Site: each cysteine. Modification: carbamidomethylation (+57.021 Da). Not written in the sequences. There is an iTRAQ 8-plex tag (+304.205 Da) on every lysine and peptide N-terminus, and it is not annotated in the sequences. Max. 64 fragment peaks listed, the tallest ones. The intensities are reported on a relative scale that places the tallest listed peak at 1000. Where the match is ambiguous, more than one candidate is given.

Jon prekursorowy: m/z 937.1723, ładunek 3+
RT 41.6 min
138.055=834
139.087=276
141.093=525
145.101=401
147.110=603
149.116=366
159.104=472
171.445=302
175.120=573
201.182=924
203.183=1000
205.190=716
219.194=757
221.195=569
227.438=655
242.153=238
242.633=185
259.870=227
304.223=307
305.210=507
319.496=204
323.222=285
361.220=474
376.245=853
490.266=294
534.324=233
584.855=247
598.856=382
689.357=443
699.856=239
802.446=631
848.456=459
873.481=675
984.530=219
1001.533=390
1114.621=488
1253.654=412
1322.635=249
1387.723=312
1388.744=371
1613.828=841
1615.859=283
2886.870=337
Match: ATGKTEPEGSELQALQAEVSR
Match probability: 0.99
Mods: only the fixed ones
Chemical formula: C105[13C]14H201N33[15N]2O42
Calculated mass: 2808.5079 Da
Intensity explained: 37%
Cleavages seen: 12 of 20
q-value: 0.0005
Precursor neutral mass: 2808.495 Da
Peak identities:
138.055=834 (unassigned)
139.087=276 (unassigned)
141.093=525 (unassigned)
145.101=401 (unassigned)
147.110=603 (unassigned)
149.116=366 (unassigned)
159.104=472 (unassigned)
171.445=302 (unassigned)
175.120=573 (y1)
201.182=924 (unassigned)
203.183=1000 (unassigned)
205.190=716 (unassigned)
219.194=757 (unassigned)
221.195=569 (unassigned)
227.438=655 (unassigned)
242.153=238 (unassigned)
242.633=185 (unassigned)
259.870=227 (unassigned)
304.223=307 (unassigned)
305.210=507 (unassigned)
319.496=204 (unassigned)
323.222=285 (unassigned)
361.220=474 (y3)
376.245=853 (b1)
490.266=294 (y4)
534.324=233 (b3)
584.855=247 (unassigned)
598.856=382 (b6^2+)
689.357=443 (y6)
699.856=239 (unassigned)
802.446=631 (y7)
848.456=459 (b11^2+)
873.481=675 (y8)
984.530=219 (y9-NH3)
1001.533=390 (y9)
1114.621=488 (y10)
1253.654=412 (unassigned)
1322.635=249 (unassigned)
1387.723=312 (y13)
1388.744=371 (unassigned)
1613.828=841 (y15)
1615.859=283 (unassigned)
2886.870=337 (unassigned)

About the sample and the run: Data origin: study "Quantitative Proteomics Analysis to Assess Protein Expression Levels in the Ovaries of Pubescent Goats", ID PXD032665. Sample from Capra hircus. Enzyme: trypsin. MS used: Q Exactive HF.